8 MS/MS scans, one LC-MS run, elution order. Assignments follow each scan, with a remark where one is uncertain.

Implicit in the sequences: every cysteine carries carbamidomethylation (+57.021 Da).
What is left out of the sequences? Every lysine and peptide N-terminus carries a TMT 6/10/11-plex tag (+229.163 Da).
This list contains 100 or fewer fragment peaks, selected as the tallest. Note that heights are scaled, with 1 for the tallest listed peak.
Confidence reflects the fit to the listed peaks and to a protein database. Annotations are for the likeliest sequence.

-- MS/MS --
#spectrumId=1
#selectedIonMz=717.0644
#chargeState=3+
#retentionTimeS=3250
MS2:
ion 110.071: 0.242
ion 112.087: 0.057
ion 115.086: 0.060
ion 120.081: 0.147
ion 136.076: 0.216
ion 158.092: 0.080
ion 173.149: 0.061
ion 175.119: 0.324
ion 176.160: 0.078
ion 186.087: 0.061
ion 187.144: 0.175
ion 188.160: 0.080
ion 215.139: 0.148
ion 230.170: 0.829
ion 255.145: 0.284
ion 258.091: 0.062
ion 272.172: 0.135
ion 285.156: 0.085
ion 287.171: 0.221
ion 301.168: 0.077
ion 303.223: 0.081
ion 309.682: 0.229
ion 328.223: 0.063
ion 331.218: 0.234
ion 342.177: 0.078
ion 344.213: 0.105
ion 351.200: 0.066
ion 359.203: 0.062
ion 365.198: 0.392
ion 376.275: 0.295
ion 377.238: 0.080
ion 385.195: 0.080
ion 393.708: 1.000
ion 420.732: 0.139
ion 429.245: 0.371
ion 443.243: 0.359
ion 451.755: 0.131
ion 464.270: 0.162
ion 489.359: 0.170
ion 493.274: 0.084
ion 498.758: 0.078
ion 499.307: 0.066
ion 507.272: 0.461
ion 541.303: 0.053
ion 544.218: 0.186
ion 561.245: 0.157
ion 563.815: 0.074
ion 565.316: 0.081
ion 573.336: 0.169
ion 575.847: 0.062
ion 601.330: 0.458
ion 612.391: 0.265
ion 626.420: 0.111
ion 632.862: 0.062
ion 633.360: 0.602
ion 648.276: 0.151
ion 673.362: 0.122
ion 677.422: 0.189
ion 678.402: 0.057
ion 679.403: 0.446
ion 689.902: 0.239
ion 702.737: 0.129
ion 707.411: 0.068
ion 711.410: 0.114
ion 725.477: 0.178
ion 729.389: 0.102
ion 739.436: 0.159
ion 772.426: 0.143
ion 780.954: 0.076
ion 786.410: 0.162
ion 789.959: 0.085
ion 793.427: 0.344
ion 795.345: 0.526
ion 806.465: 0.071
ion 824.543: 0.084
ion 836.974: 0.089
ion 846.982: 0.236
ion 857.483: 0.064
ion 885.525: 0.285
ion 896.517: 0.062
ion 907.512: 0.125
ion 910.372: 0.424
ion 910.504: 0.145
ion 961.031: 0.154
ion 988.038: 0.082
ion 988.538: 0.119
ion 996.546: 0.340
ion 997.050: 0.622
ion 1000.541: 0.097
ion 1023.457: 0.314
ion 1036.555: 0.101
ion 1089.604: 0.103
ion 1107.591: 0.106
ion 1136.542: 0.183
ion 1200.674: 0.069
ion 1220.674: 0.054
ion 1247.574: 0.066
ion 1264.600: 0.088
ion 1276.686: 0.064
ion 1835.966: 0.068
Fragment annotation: imm(R-NH3) at 112.087 | imm(Y) at 136.076 | y1-NH3 at 158.092 | y1 at 175.119 | whole tag at 230.170 | y2-NH3 at 255.145 | y2 at 272.172 | y5++ at 287.171 | a1 at 303.223 | b1 at 331.218 | y8-NH3++ at 420.732 | y8++ at 429.245 | y8 at 857.483 | y11 at 1220.674
Proposed peptide: TLEELNLSYNGITTVPR
Probability correct: 90%
Other possibilities: none
Explained intensity: 17%; Cleavages seen: 6 of 16; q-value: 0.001; Measured neutral mass: 2148.171 Da; Order not shown by the fragments: L2-N6, L7-Y9, N10-I12, T13-V15

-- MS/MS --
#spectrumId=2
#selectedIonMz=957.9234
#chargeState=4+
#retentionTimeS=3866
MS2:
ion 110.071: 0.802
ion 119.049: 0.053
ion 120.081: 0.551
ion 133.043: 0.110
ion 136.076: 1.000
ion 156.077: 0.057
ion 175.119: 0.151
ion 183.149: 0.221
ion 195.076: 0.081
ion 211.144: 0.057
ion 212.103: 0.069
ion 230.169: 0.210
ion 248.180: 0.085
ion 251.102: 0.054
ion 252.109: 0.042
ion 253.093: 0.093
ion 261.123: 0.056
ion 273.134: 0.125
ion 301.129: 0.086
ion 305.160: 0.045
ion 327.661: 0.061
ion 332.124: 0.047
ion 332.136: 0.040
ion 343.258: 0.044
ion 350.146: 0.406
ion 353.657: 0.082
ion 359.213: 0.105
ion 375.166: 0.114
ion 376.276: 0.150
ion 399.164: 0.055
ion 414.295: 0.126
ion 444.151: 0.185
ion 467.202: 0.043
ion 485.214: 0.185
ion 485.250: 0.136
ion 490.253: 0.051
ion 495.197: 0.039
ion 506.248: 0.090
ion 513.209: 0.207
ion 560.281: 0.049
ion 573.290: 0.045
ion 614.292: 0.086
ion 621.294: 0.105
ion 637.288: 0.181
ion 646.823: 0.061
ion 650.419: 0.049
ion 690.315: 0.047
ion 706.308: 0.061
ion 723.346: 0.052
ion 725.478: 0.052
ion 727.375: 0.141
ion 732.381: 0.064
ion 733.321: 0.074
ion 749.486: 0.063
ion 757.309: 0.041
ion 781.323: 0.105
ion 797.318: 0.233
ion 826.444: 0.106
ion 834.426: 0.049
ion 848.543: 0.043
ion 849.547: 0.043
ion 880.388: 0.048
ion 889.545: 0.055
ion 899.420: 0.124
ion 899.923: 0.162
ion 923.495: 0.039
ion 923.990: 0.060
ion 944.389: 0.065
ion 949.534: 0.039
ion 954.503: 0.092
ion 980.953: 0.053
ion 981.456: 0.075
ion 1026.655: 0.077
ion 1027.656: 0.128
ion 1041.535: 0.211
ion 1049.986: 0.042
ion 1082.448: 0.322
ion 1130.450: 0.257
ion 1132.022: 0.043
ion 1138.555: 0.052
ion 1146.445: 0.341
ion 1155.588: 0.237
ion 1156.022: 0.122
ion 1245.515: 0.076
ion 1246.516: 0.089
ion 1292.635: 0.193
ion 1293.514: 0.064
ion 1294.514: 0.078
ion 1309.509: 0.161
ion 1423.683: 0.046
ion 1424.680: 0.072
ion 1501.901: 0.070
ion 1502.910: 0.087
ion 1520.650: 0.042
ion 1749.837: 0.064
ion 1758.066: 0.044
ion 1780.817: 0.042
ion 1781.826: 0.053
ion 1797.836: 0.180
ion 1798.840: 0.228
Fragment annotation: imm(H) at 110.071 | imm(F) at 120.081 | imm(C(cam)) at 133.043 | imm(Y) at 136.076 | y1 at 175.119 | int PI-CO at 183.149 | int PI at 211.144 | int PN at 212.103 | whole tag at 230.169 | int HN at 252.109 | int DH at 253.093 | int YP at 261.123 | int HY-CO at 273.134 | int HY at 301.129 | y2-NH3 at 305.160 | int PDH at 350.146 | b1 at 359.213 | int YPN at 375.166 | int HNSQ at 467.202 | y3 at 485.250 | b2 at 506.248 | int PDHY at 513.209 | int PIPDH at 560.281 | b3-CH4SO at 573.290 | y4 at 614.292 | b3 at 637.288 | y10++ at 646.823 | int PIPDHY at 723.346 | y5 at 727.375 | b4-CH4SO at 733.321 | int PNYMHN at 757.309 | b4 at 797.318 | y6 at 826.444 | b5-CH4SO at 880.388 | y14++ at 899.420 | y14++ isotope at 899.923 | b5 at 944.389 | y7 at 954.503 | y15++ at 980.953 | y15++ isotope at 981.456 | y8 at 1041.535 | b7-CH4SO at 1082.448 | y9-NH3 at 1138.555 | b7 at 1146.445 | y9 at 1155.588 | b8-CH4SO at 1245.515 | b8-CH4SO isotope at 1246.516 | y10 at 1292.635 | b8 at 1309.509 | y11 at 1423.683 | y11 isotope at 1424.680 | y14-NH3 at 1780.817 | y14-NH3 isotope at 1781.826 | y14 at 1797.836 | y14 isotope at 1798.840
Proposed peptide: EM[+15.9949]MCFSDYPIPDHYPNYMHNSQVLEYFR
Probability correct: 50%
Other possibilities: EMM[+15.9949]CFSDYPIPDHYPNYMHNSQVLEYFR - 45%
Localization is not certain.
Measured neutral mass: 3827.664 Da

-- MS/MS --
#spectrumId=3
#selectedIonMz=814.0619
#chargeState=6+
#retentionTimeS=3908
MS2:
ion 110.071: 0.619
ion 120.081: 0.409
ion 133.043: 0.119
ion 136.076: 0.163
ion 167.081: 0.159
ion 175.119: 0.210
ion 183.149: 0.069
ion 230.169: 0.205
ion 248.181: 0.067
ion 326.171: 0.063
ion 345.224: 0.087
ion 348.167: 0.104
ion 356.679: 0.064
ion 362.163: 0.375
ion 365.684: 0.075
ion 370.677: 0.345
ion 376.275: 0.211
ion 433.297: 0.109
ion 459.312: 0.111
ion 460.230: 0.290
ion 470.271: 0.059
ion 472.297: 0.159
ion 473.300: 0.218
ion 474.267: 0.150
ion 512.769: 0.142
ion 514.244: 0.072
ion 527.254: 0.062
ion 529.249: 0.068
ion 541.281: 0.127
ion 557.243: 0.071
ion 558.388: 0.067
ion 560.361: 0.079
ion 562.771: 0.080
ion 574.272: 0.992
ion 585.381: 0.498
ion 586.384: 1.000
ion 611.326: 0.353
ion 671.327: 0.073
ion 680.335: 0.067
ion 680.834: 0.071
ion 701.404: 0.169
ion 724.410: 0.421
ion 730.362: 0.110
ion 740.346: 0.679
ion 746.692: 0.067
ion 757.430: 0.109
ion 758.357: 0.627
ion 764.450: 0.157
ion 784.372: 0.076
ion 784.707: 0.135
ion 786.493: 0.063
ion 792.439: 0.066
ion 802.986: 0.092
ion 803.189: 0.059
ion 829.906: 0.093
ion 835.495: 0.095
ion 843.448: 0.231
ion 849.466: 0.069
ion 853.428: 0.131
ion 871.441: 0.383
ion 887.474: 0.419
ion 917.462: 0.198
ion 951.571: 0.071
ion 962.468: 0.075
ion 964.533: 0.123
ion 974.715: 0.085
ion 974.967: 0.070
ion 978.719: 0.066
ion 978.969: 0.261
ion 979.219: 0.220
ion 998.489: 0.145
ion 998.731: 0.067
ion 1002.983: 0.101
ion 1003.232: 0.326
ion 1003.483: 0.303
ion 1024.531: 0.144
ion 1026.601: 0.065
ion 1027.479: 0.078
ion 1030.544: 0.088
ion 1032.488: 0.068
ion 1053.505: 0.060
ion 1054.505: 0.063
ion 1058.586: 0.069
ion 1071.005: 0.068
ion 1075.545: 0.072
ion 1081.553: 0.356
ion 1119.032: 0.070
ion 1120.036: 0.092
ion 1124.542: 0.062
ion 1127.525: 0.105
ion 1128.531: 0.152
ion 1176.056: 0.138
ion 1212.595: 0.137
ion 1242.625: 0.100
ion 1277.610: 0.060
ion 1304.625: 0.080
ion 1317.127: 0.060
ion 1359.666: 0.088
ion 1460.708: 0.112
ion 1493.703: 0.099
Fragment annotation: imm(H) at 110.071 | imm(F) at 120.081 | imm(C(cam)) at 133.043 | imm(Y) at 136.076 | y1 at 175.119 | whole tag at 230.169 | y3 at 345.224 | y4 at 474.267 | y8++ at 512.769 | y9++ at 541.281 | b3-NH3 at 557.243 | b3 at 574.272 | y5 at 611.326 | b4 at 671.327 | y11++ at 680.335 | y11++ isotope at 680.834 | y6 at 724.410 | a5 at 730.362 | b5-H2O at 740.346 | b5 at 758.357 | y14++ at 829.906 | b6-H2O at 853.428 | b6 at 871.441 | y7 at 887.474 | b15++ at 962.468 | y8 at 1024.531 | b17-H2O++ at 1054.505 | y9 at 1081.553 | y31+++ at 1304.625 | y11 at 1359.666 | y12 at 1460.708
Proposed peptide: DDNPSLPPFERPEAEAMCTSFKENPTTFMGHYLHEVAR
Probability correct: 99%
Other possibilities: none
Explained intensity: 45%; Cleavages seen: 17 of 37; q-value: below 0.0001; Measured neutral mass: 4878.328 Da; Order not shown by the fragments: D1-N3, P8-E15, A16-N24, P25-T26, F28-M29, V36-A37

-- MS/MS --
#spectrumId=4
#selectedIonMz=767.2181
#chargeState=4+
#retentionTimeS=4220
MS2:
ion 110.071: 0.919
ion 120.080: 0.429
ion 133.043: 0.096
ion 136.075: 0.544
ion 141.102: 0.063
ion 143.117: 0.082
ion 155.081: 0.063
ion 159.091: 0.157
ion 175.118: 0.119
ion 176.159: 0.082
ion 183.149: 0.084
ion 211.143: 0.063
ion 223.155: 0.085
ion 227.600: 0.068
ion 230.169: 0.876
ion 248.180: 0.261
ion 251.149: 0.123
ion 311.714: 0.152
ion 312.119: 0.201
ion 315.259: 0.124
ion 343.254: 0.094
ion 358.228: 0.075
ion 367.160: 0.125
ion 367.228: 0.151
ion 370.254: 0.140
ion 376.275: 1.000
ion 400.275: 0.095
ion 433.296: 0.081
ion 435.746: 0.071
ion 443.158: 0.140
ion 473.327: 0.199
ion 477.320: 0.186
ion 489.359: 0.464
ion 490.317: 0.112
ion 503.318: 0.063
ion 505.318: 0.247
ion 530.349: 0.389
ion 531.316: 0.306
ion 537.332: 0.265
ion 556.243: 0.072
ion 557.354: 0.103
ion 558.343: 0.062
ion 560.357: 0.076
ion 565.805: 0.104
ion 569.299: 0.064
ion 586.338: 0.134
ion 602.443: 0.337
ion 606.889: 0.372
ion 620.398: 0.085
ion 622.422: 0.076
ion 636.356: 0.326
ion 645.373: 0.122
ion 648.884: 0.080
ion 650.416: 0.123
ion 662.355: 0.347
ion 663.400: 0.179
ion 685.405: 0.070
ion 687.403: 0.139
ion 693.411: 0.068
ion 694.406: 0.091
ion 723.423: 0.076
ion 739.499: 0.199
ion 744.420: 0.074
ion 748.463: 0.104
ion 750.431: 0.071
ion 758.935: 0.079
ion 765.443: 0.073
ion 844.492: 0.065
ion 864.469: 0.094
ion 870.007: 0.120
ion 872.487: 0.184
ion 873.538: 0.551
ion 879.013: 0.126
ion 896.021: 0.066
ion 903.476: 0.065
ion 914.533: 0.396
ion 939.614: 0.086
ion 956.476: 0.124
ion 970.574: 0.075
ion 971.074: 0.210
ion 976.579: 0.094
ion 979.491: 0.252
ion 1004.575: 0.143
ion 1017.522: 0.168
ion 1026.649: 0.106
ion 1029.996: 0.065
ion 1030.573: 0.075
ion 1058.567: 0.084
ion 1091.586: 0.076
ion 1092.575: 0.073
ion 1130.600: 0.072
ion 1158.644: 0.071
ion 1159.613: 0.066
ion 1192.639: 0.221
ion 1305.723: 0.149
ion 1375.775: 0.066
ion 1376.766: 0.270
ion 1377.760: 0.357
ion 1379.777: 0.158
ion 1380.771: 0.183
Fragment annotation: imm(H) at 110.071 | whole tag at 230.169 | b1 at 358.228 | y4++ at 370.254 | y1 at 376.275 | int LHLL at 477.320 | y2 at 489.359 | y7-NH3++ at 505.318 | b6++ at 557.354 | y3 at 602.443 | b7++ at 606.889 | y4 at 739.499 | b10++ at 748.463 | b13-H2O++ at 870.007 | b13++ at 879.013 | b14++ at 914.533 | y6 at 939.614 | b15++ at 971.074 | y7 at 1026.649
Proposed peptide: QAIVDKVPSVSSSALVSSLHLLK
Probability correct: 99%
Other possibilities: none
Explained intensity: 35%; Cleavages seen: 13 of 22; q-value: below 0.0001; Measured neutral mass: 3064.843 Da; Order not shown by the fragments: A2-K6, P8-V10, S18-L19

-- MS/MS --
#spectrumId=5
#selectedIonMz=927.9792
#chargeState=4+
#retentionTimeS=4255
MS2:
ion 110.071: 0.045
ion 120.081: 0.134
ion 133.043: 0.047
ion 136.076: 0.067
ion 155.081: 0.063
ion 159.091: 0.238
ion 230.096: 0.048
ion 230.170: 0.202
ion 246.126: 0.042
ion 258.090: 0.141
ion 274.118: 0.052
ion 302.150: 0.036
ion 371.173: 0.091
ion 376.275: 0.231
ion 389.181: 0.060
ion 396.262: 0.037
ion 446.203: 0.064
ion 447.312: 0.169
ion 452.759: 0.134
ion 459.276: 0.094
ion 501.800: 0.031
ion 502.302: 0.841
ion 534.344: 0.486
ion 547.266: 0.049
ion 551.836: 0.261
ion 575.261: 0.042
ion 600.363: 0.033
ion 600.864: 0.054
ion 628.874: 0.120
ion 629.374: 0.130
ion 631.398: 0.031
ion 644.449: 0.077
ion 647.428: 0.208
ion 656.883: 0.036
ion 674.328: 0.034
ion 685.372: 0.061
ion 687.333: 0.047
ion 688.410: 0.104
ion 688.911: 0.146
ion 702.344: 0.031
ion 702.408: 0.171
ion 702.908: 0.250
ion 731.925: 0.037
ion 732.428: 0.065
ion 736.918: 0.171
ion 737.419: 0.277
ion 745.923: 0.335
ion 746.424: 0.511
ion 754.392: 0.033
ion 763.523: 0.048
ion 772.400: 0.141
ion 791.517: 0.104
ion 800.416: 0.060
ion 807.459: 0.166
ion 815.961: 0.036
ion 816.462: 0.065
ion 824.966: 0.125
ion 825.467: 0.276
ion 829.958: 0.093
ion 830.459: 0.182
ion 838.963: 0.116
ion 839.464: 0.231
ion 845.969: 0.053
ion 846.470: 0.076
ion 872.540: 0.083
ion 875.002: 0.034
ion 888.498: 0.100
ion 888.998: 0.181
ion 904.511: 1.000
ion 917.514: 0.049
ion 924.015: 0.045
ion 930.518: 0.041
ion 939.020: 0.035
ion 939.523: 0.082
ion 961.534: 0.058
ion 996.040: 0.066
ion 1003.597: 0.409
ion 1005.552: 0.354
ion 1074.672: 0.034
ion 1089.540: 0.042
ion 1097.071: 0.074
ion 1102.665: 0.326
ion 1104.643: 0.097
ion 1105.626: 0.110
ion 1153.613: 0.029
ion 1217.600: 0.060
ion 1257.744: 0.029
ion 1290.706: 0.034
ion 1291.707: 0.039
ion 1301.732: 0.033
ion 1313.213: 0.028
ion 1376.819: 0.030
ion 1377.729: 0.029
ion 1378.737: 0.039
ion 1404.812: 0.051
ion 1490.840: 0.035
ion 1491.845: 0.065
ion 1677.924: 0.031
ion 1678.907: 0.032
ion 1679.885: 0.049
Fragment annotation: imm(F) at 120.081 | imm(Y) at 136.076 | imm(W) at 159.091 | whole tag at 230.170 | y1 at 376.275 | b3 at 459.276 | y3 at 534.344 | y4 at 631.398 | b5 at 685.372 | b6-H2O at 754.392 | b6 at 772.400 | y14++ at 845.969 | y14++ isotope at 846.470 | y16++ at 924.015 | y18++ at 996.040 | b9 at 1089.540 | y20++ at 1097.071 | y21++ at 1153.613 | b10 at 1217.600 | y11 at 1301.732
Proposed peptide: SAAPESPGYQWLSDGSGVFEIAEASGVRPGTK
Probability correct: 90%
Other possibilities: none
Explained intensity: 18%; Cleavages seen: 14 of 31; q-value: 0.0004; Measured neutral mass: 3707.888 Da; Order not shown by the fragments: S1-A3, P4-E5, P7-Y9, S13-D14, G15-S16, G17-V18, F19-I21, A22-R28, G30-T31
Another precursor seems to contribute: GKFPDVPGFSWVTPCISAK [z=3] - y2 at 447.312 | b2 at 644.449 | y4 at 647.428 | b3 at 791.517 | y5 at 807.459 | y6 at 904.511 | b5 at 1003.597 | b6 at 1102.665 | y9 at 1290.706 | b10 at 1490.840

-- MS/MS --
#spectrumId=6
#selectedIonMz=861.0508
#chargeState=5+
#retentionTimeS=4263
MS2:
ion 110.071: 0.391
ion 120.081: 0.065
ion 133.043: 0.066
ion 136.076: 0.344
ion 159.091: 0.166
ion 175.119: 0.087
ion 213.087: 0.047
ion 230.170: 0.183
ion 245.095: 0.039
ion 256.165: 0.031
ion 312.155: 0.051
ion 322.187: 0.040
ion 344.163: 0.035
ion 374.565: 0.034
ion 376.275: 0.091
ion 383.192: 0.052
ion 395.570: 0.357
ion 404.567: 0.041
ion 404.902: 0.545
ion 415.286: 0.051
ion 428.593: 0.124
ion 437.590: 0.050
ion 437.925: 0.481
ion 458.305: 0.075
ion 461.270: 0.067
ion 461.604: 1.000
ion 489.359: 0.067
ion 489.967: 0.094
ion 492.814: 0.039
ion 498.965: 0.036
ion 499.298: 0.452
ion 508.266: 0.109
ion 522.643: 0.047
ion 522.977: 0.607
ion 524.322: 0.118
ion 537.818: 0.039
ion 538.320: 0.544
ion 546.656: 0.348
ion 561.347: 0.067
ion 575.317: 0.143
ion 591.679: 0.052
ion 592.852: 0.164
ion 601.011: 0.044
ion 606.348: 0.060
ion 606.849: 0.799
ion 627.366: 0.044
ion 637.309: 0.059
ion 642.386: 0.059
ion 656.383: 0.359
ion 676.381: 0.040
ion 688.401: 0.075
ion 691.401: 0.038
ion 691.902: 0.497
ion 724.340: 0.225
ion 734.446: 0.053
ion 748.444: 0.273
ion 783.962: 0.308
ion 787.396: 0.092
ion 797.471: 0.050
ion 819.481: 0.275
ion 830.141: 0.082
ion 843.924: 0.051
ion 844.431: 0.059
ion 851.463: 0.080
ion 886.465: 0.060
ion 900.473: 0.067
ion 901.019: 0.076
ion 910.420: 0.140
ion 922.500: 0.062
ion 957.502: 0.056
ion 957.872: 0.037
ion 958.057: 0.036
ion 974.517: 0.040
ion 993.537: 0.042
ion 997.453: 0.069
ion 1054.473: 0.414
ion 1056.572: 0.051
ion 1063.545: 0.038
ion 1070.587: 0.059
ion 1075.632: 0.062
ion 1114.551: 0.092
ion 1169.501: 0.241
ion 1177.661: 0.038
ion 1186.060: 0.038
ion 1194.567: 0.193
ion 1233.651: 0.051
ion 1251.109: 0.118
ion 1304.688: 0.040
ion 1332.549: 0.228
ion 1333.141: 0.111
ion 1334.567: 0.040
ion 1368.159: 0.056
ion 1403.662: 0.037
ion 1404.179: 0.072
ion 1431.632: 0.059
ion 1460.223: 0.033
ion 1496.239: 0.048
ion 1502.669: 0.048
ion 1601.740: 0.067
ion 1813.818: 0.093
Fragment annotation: imm(H) at 110.071 | imm(F) at 120.081 | imm(C(cam)) at 133.043 | imm(Y) at 136.076 | imm(W) at 159.091 | y1 at 175.119 | int PD at 213.087 | whole tag at 230.170 | int ALA at 256.165 | int PDV at 312.155 | y2 at 322.187 | int PDVA at 383.192 | b7+++ at 404.902 | int GK at 415.286 | b8+++ at 437.925 | b5++ at 458.305 | b9+++ at 461.604 | b10+++ at 499.298 | y3 at 508.266 | b11+++ at 522.977 | b6++ at 538.320 | b12+++ at 546.656 | int CGK at 575.317 | b13+++ at 601.011 | b7++ at 606.849 | int GKPD at 627.366 | y4 at 637.309 | b8++ at 656.383 | int LCGK at 688.401 | b9++ at 691.902 | y5 at 724.340 | b10++ at 748.444 | b11++ at 783.962 | b12++ at 819.481 | b17+++ at 830.141 | b13++ at 901.019 | y6 at 910.420 | y7 at 997.453 | y8 at 1054.473 | b6 at 1075.632 | y17++ at 1114.551 | y9 at 1169.501 | y18-NH3++ at 1186.060 | y18++ at 1194.567 | y19++ at 1251.109 | y21++ at 1368.159 | y11 at 1431.632 | y23++ at 1460.223 | y12 at 1502.669 | y13 at 1601.740 | y15 at 1813.818
Proposed peptide: KGVTACHVALAAYLCGKPDVAVYDGSWSEWFR
Probability correct: 99%
Other possibilities: none
Explained intensity: 76%; Cleavages seen: 24 of 31; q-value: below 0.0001; Measured neutral mass: 4300.218 Da; Order not shown by the fragments: K1-A5, G16-K17, P18-D19, V22-Y23

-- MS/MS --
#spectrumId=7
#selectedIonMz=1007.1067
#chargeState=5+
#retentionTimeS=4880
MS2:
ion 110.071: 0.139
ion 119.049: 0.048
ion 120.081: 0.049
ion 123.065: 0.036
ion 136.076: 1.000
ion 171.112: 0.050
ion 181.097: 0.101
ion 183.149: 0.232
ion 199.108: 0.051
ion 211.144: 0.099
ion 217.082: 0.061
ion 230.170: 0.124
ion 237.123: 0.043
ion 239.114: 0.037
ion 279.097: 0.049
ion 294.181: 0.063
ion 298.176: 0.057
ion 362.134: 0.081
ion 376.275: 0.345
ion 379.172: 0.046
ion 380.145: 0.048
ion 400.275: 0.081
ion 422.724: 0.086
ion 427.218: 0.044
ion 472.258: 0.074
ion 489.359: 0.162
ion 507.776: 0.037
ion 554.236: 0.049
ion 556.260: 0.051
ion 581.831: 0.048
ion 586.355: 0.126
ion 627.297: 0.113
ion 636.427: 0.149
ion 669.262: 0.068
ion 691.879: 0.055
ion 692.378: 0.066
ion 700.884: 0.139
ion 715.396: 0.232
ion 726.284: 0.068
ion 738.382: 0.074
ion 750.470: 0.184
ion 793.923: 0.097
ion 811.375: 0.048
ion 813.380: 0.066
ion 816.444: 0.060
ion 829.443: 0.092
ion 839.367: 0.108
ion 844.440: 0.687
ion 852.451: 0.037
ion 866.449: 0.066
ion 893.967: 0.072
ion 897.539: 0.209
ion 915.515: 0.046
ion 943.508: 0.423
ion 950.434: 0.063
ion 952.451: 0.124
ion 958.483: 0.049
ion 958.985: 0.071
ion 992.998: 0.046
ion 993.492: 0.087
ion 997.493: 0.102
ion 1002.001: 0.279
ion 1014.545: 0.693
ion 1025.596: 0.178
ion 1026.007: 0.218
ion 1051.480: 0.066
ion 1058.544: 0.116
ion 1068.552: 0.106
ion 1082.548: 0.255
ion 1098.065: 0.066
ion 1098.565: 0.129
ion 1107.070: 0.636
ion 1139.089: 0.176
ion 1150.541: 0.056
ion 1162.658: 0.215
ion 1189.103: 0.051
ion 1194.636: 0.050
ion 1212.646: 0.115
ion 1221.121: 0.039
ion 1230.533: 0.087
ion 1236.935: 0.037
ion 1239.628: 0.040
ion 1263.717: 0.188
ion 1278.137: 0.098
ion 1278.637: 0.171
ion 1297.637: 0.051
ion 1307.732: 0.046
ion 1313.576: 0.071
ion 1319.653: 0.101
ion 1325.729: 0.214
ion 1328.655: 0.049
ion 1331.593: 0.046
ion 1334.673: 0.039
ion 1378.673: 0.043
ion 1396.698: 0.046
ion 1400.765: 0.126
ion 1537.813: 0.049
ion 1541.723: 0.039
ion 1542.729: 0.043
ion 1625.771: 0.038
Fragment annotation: imm(H) at 110.071 | imm(F) at 120.081 | imm(Y) at 136.076 | int VA at 171.112 | int PT-H2O at 181.097 | int LP-CO at 183.149 | int PT at 199.108 | int LP at 211.144 | int DT at 217.082 | whole tag at 230.170 | int HT at 239.114 | int YD at 279.097 | int PLS at 298.176 | int YDT-H2O at 362.134 | y1 at 376.275 | int YDT at 380.145 | b2 at 400.275 | int TLPD at 427.218 | y2 at 489.359 | int PDGHF at 554.236 | int PLSEE at 556.260 | y7++ at 581.831 | b3 at 586.355 | int PLSEEA at 627.297 | y3 at 636.427 | int PDGHFD at 669.262 | y9-H2O++ at 691.879 | y9-NH3++ at 692.378 | y9++ at 700.884 | b4 at 715.396 | y16+++ at 738.382 | y4 at 750.470 | y10++ at 793.923 | a5 at 816.444 | y11++ at 829.443 | b5 at 844.440 | b14++ at 866.449 | y12++ at 893.967 | y5 at 897.539 | a6 at 915.515 | b6 at 943.508 | y13++ at 958.483 | y13++ isotope at 958.985 | y14-H2O++ at 992.998 | y14-NH3++ at 993.492 | b16++ at 997.493 | y14++ at 1002.001 | b7 at 1014.545 | y6 at 1025.596 | b17++ at 1026.007 | y15++ at 1058.544 | b18++ at 1082.548 | y16-H2O++ at 1098.065 | y16-NH3++ at 1098.565 | y16++ at 1107.070 | b19++ at 1139.089 | y7 at 1162.658 | b9-H2O at 1194.636 | b9 at 1212.646 | b21++ at 1278.137 | b21++ isotope at 1278.637 | b22-H2O++ at 1319.653 | b10 at 1325.729 | b22++ at 1328.655 | y34+++ at 1396.698 | y9 at 1400.765 | b12 at 1537.813
Proposed peptide: GLWEEVAPTLPDGHFDGILYDTYPLSEEAWHTHQFNFIK
Probability correct: 99%
Other possibilities: none
Explained intensity: 83%; Cleavages seen: 31 of 38; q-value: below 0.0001; Measured neutral mass: 5030.497 Da; Order not shown by the fragments: G1-L2, P8-T9, P11-D12, G13-H14, F15-D16, Y20-D21, H31-T32

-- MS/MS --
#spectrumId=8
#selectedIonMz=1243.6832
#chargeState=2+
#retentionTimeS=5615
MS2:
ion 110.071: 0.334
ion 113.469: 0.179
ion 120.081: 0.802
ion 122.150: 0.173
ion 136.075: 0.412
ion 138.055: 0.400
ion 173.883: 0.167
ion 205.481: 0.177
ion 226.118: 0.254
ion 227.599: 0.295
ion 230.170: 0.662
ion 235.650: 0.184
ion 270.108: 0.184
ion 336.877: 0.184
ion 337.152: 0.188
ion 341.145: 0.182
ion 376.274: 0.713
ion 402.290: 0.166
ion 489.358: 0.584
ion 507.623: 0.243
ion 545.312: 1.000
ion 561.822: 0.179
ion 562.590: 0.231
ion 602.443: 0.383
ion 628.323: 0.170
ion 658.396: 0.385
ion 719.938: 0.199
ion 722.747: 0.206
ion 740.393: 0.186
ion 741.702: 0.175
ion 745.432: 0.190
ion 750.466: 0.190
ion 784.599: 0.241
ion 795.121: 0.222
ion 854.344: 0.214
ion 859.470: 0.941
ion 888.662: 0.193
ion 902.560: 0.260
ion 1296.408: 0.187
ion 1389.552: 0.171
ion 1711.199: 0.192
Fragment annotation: imm(F) at 120.081 | imm(Y) at 136.075 | int PQ at 226.118 | whole tag at 230.170 | int PQD at 341.145 | y1 at 376.274 | a2 at 402.290 | y2 at 489.358 | b3 at 545.312 | y3 at 602.443 | b4 at 658.396 | b5 at 745.432 | b6 at 859.470
Proposed peptide: SLDLSNPQDFIDYFLIK
Probability correct: 90%
Other possibilities: none
Explained intensity: 53%; Cleavages seen: 7 of 16; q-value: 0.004; Measured neutral mass: 2485.352 Da; Order not shown by the fragments: S1-D3, P7-F14

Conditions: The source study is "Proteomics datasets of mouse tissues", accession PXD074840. Organism(s): Mus musculus. Sample conditions: strain: C57BL/6N; sex: male and female mixed in TMT set. Proteolysis: trypsin. Run on Orbitrap Exploris 240, fragmented with HCD.